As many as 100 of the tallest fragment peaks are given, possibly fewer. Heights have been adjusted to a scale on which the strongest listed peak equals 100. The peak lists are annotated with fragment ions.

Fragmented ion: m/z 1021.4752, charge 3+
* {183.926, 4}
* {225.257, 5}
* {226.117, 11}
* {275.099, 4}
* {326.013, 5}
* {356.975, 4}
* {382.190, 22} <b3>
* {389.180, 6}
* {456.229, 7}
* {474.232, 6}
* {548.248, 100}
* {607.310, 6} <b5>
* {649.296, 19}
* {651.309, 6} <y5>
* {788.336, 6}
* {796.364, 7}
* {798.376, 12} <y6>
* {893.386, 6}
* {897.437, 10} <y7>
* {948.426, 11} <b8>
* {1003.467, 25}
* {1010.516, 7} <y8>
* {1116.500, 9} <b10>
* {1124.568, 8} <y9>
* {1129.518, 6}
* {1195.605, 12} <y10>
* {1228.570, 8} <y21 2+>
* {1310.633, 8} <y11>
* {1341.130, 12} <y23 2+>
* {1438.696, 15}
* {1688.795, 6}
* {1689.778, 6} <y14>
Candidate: LMHPQPEDPAKESYQ[Deamidated]DANLVFEEFAR
Confidence: 0.50

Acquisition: organism=Homo sapiens. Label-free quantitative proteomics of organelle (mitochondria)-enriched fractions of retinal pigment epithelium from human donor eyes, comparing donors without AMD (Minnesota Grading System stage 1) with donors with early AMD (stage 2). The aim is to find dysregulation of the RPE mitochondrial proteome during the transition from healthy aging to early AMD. Experimental condition: material: retinal pigment epithelium, organelle-enriched fraction; clinical group: no AMD (Minnesota Grading System stage 1). The peptides result from digestion with trypsin. Acquired on Orbitrap Fusion Lumos.